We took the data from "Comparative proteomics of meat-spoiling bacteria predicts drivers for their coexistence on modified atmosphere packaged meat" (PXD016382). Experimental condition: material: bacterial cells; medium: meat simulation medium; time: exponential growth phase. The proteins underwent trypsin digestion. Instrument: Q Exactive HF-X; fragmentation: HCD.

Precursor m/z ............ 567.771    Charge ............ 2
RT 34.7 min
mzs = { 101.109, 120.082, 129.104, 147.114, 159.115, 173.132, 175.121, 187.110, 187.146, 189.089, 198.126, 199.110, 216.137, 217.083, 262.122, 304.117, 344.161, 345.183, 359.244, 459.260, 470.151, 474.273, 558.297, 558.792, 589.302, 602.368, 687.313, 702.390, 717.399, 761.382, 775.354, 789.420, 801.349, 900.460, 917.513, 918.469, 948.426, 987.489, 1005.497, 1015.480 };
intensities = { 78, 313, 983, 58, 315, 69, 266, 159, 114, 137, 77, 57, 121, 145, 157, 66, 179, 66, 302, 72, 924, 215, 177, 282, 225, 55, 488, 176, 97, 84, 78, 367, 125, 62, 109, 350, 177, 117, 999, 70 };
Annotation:
* 175.121 = y1 +R
* 687.313 = y6
* 344.161 = y6(2+)
* 801.349 = y7 +N
* 948.426 = y8 +F
* 187.110 = b2 +SV
* 159.115 = a2
* 120.082 = imm(F)
Best match: SVFNPENGDR - fairly confident
Calculated mass: 1133.5102 Da; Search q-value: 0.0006; Measured neutral mass: 1133.527 Da; Residues the ladder does not order: S1-V2, P5-D9
Further peaks fit a co-eluting peptide: KSESLDDALR, 2+, precursor 567.30. Ions: b2 216.137, b3 345.183, y3 359.244, y4 474.273, y5 589.302, y6 702.390, b7 775.354, y7 789.420, y8 918.469, y9 1005.497